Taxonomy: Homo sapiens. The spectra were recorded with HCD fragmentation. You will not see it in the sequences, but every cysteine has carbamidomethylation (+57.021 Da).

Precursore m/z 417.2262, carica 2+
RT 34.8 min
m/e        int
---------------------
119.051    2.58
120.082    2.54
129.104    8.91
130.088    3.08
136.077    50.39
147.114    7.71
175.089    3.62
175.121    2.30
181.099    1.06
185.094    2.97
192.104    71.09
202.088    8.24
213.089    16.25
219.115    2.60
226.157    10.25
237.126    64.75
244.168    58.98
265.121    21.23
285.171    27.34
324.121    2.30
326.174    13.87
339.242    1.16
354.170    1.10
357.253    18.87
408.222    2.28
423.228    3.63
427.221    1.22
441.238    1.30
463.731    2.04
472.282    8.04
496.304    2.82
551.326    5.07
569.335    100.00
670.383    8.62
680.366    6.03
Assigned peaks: {"y(1) +K": 147.114, "y(2) +P": 244.168, "y(3) +L": 357.253, "y(4) +D": 472.282, "y(5) +P": 569.335, "y(5) 2+": 285.171, "y(6) +T": 670.383, "b(2) +YT": 265.121, "y(1)-H2O": 129.104, "y(1)-NH3": 130.088, "y(2)-H2O": 226.157, "y(3)-H2O": 339.242, "y(5)-H2O": 551.326, "a(2)": 237.126, "parent-H2O 2+": 408.222, "int(PD-CO)": 185.094, "int(PD)": 213.089, "int(PDL)": 326.174, "int(PDLP)": 423.228, "int(TPDL)": 427.221, "immonium Y": 136.077}
Ranked matches: {"YTPDLPK": "almost certain, 99%"}
PTMs: none; Molecular formula: C39H60N8O12; Calculated monoisotopic mass: 832.4331 Da; Precursor neutral mass: 832.438 Da